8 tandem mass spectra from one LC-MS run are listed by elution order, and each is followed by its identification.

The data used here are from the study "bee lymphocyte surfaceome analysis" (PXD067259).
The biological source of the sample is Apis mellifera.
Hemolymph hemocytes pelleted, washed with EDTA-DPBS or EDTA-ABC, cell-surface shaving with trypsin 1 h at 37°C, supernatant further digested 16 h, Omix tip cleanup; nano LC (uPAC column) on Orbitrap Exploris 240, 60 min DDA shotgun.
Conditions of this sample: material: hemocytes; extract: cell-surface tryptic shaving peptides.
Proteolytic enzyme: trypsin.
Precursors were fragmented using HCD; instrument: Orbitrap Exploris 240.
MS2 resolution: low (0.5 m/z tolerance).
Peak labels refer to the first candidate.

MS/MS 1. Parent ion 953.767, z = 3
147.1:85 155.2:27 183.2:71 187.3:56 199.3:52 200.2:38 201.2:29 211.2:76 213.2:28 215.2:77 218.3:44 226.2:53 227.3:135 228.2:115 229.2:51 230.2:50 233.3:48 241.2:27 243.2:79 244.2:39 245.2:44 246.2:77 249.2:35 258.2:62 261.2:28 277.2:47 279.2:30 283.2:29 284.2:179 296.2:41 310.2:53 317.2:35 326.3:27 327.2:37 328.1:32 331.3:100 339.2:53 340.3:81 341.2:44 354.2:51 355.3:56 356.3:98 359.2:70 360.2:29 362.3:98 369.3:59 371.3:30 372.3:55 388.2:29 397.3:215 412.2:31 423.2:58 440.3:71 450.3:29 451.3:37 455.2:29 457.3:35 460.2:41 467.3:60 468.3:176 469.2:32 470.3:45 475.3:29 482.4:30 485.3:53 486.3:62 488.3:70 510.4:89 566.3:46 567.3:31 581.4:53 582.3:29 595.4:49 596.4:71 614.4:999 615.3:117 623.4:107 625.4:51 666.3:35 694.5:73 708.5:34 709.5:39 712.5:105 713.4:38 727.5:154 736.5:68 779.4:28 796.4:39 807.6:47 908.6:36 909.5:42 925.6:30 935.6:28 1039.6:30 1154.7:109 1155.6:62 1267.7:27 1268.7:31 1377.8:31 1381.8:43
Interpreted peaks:
614.4 → b5-H2O
468.3 → b4-NH3
1154.7 → y10
712.5 → y6
356.3 → b3
147.1 → y1
246.2 → y2
211.2 → b2-NH3
694.5 → y6-H2O
488.3 → y4
359.2 → y3
1155.6 → y10 13C
467.3 → b4-H2O
485.3 → b4
339.2 → b3-NH3
625.4 → y5
1381.8 → y12
713.4 → y6 13C
908.6 → y8-NH3
469.2 → b4-NH3 13C
1039.6 → y9
925.6 → y8
1267.7 → y11
Interpretation: LNQEFENNMNDENIDNNVSHEIVK (prob. 0.99)

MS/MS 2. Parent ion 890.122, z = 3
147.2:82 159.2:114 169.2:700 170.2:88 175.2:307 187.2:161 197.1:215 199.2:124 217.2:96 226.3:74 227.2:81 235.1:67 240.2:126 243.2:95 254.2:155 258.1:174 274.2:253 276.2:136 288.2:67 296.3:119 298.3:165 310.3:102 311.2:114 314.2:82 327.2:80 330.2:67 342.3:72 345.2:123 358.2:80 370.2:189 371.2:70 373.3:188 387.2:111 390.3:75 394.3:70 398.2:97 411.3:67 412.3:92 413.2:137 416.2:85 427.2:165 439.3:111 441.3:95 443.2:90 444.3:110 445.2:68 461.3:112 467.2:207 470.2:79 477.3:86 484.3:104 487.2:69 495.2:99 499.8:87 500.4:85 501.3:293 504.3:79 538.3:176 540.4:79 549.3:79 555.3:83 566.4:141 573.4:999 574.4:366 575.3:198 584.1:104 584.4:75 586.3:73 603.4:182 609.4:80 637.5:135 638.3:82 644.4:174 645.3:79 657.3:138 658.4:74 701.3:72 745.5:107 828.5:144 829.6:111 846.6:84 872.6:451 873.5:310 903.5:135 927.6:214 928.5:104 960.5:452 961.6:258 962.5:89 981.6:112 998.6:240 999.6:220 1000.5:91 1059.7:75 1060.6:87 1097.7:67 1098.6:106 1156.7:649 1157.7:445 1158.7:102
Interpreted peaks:
573.4 → y5
1156.7 → y12
960.5 → y10
1157.7 → y12 13C
574.4 → y5 13C
961.6 → y10 13C
998.6 → b11
927.6 → b10
373.3 → y7++
644.4 → y6
828.5 → b9
657.3 → b6
276.2 → y2
903.5 → y9
199.2 → a2
461.3 → b4
745.5 → y7
928.5 → b10 13C
846.6 → y8
147.2 → y1
314.2 → b3
227.2 → b2
645.3 → y6 13C
540.4 → b5-H2O
1059.7 → y11
658.4 → b6 13C
1097.7 → b12
Interpretation: LLSM(ox)PVGGGVAVSADAAPVGGTTAPAEEK (prob. 0.99)

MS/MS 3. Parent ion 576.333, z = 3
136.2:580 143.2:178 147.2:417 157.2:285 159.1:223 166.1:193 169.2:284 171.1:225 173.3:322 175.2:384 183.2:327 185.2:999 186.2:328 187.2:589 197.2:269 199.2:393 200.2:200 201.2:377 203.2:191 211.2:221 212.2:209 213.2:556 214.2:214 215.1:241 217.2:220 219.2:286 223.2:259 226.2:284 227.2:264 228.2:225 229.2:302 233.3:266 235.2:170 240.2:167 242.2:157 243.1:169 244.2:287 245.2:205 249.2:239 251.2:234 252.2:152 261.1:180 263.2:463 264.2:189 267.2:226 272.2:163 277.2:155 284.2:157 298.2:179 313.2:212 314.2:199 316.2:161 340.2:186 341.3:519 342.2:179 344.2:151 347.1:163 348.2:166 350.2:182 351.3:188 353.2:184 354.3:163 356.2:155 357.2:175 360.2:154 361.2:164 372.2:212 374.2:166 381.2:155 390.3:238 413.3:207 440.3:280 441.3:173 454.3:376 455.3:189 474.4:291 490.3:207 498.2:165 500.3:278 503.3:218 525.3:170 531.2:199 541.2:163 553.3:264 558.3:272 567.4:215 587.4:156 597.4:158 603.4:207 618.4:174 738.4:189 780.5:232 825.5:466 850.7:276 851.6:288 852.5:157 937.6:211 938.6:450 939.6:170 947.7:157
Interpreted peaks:
147.2 → y1
474.4 → y9++
440.3 → b4
850.7 → y8
197.2 → b2
553.3 → b5
780.5 → b7
498.2 → y4
361.2 → y3
597.4 → y5
947.7 → y9
Interpretation: VPNEIINPPGVVHITK (prob. 0.90)

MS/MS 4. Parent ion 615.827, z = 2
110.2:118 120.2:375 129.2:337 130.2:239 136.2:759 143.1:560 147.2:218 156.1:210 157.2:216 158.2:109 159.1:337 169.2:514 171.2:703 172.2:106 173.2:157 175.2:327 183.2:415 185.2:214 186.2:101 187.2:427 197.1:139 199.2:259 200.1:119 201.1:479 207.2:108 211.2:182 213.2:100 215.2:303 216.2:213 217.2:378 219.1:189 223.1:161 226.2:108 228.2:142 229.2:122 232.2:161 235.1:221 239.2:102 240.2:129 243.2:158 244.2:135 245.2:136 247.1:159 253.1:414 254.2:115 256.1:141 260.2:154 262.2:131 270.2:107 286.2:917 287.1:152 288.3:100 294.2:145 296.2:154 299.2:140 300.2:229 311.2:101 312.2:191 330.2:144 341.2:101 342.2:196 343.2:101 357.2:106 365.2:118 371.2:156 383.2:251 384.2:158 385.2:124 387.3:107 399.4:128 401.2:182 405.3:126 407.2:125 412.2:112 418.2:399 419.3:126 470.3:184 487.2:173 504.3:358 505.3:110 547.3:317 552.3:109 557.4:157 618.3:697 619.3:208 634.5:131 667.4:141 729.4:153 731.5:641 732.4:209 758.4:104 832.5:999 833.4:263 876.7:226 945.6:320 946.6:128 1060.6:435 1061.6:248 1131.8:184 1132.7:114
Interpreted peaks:
832.5 → y7
286.2 → b3
171.2 → b2
618.3 → y5
731.5 → y6
143.1 → a2
1060.6 → y9
418.2 → y3
159.1 → immonium W
175.2 → y1
945.6 → y8
547.3 → y4
833.4 → y7 13C
1061.6 → y9 13C
157.2 → y1-H2O
732.4 → y6 13C
619.3 → y5 13C
401.2 → y3-NH3
232.2 → y2
371.2 → a4
946.6 → y8 13C
399.4 → b4
419.3 → y3 13C
Interpretation: VADLTLAEWGR (prob. 0.99)

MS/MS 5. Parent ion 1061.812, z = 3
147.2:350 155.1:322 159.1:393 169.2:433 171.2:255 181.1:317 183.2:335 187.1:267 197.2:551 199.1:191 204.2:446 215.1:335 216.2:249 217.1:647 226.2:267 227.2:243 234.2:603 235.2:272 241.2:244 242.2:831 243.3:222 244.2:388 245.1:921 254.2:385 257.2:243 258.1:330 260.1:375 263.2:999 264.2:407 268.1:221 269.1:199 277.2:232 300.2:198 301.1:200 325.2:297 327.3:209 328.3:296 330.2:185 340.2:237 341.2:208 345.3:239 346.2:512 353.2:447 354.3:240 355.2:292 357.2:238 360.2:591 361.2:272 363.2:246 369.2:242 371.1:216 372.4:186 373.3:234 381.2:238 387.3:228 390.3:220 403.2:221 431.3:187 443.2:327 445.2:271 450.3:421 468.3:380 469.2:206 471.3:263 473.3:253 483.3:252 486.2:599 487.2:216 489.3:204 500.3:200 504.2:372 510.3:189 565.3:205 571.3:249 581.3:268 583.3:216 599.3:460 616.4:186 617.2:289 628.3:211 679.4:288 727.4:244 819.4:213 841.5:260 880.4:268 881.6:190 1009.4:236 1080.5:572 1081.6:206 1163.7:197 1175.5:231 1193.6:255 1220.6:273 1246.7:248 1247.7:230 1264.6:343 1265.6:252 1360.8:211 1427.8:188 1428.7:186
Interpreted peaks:
245.1 → b2
217.1 → a2
234.2 → y2
486.2 → b5-H2O
1080.5 → y10
346.2 → b3
599.3 → b6-H2O
450.3 → y4
504.2 → b5
147.2 → y1
1264.6 → y12
617.2 → b6
679.4 → y6
880.4 → y8
1193.6 → y11
1265.6 → y12 13C
363.2 → y3
345.3 → y3-H2O
340.2 → y6++
1009.4 → y9
1175.5 → y11-H2O
403.2 → b4
487.2 → b5-H2O 13C
1081.6 → y10 13C
565.3 → y5
1427.8 → y13
1428.7 → y13 13C
Interpretation: DETGTLQPVYLTEDGHYAIAENSNDSESK (prob. 0.99)

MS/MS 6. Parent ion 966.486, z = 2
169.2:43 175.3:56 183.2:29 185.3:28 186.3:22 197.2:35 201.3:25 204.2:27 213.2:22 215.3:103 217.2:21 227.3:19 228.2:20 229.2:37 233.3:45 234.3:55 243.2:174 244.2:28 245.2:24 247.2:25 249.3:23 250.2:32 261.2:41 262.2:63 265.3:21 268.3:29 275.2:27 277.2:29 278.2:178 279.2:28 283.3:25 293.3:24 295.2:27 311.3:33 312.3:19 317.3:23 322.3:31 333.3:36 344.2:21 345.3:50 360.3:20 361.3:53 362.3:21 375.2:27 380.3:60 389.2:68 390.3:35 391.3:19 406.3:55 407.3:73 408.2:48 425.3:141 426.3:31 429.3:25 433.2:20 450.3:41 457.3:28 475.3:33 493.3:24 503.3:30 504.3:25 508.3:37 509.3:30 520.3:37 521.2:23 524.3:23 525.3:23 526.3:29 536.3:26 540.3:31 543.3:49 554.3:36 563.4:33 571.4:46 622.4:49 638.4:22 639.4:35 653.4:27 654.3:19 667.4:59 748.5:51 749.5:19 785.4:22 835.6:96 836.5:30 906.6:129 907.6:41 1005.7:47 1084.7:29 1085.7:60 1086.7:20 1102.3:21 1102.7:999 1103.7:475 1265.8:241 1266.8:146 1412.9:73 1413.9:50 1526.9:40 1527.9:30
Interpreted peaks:
1102.7 → y10
1103.7 → y10 13C
1265.8 → y11
243.2 → b2
1266.8 → y11 13C
906.6 → y8
215.3 → a2
835.6 → y7
1412.9 → y12
1085.7 → y10-NH3
667.4 → b5
175.3 → y1
406.3 → b3
748.5 → y6
1413.9 → y12 13C
1005.7 → y9
450.3 → y3
907.6 → y8 13C
1526.9 → y13
520.3 → b4
639.4 → a5
563.4 → y4
322.3 → y2
1527.9 → y13 13C
836.5 → y7 13C
1084.7 → y10-H2O
1086.7 → y10-NH3 13C
749.5 → y6 13C
Interpretation: LEYNFYPVASGQLQFR (prob. 0.99)

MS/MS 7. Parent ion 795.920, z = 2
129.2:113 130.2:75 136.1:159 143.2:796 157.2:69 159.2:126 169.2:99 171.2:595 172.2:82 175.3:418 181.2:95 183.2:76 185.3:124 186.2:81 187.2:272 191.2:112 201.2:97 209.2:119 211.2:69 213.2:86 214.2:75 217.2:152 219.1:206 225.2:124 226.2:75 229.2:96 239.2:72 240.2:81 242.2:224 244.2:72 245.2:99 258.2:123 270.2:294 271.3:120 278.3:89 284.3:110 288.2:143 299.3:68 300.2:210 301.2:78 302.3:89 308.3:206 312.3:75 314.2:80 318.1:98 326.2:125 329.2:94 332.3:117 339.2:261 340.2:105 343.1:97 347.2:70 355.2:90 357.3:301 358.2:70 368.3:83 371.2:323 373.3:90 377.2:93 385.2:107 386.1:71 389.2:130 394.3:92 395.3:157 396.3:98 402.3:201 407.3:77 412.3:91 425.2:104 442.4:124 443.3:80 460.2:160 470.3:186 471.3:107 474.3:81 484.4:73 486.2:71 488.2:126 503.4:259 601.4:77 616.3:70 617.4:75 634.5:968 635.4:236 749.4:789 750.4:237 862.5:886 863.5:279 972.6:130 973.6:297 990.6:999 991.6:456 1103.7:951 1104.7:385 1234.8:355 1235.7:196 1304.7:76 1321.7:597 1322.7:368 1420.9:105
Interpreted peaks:
990.6 → y8
634.5 → y5
1103.7 → y9
862.5 → y7
143.2 → a2
749.4 → y6
1321.7 → y11
171.2 → b2
991.6 → y8 13C
175.3 → y1
1104.7 → y9 13C
1322.7 → y11 13C
1234.8 → y10
357.3 → b4
973.6 → y8-NH3
270.2 → b3
863.5 → y7 13C
339.2 → b4-H2O
503.4 → y4
750.4 → y6 13C
635.4 → y5 13C
402.3 → y3
1235.7 → y10 13C
470.3 → b5-H2O
288.2 → y2
972.6 → y8-H2O
488.2 → b5
1420.9 → y12
329.2 → a4
601.4 → b6
1304.7 → y11-NH3
617.4 → y5-NH3
616.3 → y5-H2O
358.2 → b4 13C
157.2 → y1-H2O
Interpretation: GIVSMLQLDMTNIR (prob. 0.99)

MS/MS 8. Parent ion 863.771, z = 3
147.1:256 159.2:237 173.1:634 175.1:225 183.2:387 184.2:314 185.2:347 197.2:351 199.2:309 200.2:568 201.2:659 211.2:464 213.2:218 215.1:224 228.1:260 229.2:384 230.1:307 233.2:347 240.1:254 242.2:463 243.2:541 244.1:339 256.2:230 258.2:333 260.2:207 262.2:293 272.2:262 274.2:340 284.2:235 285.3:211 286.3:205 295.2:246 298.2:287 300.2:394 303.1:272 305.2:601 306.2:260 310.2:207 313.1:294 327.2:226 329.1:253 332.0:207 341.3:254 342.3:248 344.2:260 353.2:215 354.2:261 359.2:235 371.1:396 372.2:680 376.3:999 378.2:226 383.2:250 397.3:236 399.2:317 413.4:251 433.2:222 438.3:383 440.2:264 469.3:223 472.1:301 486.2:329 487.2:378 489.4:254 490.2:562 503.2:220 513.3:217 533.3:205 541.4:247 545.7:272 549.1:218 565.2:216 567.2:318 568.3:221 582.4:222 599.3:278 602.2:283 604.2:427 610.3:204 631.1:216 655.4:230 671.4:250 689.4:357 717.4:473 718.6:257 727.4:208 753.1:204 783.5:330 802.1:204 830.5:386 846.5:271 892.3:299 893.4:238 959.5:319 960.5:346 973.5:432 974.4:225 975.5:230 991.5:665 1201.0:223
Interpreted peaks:
376.3 → y4
991.5 → b9
305.2 → y3
200.2 → y2-H2O
243.2 → b2
717.4 → y7
604.2 → y6
830.5 → y8
959.5 → y9
892.3 → b8
602.2 → b5-H2O
718.6 → y7 13C
147.1 → y1
489.4 → y5
359.2 → y4-NH3 or y7++
215.1 → a2
Interpretation: ELM(ox)DDSANVVAEVLQEILDLASAK (prob. 0.99)